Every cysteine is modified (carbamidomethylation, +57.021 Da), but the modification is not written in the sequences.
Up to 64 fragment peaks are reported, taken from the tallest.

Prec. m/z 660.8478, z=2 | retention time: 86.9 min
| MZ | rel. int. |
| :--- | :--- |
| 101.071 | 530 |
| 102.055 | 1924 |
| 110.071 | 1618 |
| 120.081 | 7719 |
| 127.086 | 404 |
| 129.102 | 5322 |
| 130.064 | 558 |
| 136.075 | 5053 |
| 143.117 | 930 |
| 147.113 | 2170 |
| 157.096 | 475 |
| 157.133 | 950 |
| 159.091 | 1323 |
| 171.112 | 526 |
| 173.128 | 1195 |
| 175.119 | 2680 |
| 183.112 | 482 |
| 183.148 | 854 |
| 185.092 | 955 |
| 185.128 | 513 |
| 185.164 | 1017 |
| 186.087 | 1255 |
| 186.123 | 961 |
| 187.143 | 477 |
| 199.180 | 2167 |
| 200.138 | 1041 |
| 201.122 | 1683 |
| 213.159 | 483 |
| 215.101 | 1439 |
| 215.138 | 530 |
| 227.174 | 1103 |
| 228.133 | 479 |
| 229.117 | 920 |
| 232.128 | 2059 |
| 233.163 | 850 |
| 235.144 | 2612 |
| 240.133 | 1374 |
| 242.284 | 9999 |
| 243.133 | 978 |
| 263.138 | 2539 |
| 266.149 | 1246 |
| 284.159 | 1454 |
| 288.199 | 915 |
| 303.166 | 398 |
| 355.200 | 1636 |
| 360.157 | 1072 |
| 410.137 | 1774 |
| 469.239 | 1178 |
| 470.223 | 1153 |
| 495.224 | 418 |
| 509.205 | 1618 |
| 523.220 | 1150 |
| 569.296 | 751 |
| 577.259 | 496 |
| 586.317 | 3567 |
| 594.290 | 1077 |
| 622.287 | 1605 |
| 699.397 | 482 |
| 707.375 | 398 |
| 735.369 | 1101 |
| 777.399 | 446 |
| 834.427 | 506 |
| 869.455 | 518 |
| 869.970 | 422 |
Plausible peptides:
1. VYMDIIPSVANV (99%)
Precursor error: +1.2 ppm; Explained intensity: 34%; From protein: N-acyl-aliphatic-L-amino acid amidohydrolase (A0A7M7R4K2); Order not fixed by the main ion series: V1-Y2, M3-D4, P7-V9, N11-V12
Ions assigned: 136.075 immonium Y; 215.101 y2-17; 232.128 y2; 235.144 a2; 263.138 b2; 266.149 PSV-18 internal; 284.159 PSV internal; 303.166 y3; 360.157 MDI internal; 410.137 YMD internal; 469.239 PSVAN internal; 509.205 b4; 523.220 YMDI internal; 569.296 y6-17; 586.317 y6; 594.290 a5; 622.287 b5; 699.397 y7; 707.375 a6; 735.369 b6

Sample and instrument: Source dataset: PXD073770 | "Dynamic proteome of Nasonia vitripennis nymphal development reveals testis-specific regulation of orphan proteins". Sample species: Nasonia vitripennis. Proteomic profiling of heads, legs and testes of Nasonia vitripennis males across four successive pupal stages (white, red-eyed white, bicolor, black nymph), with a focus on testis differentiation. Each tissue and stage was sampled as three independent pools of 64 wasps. Digested with trypsin. Spectra from Q Exactive HF.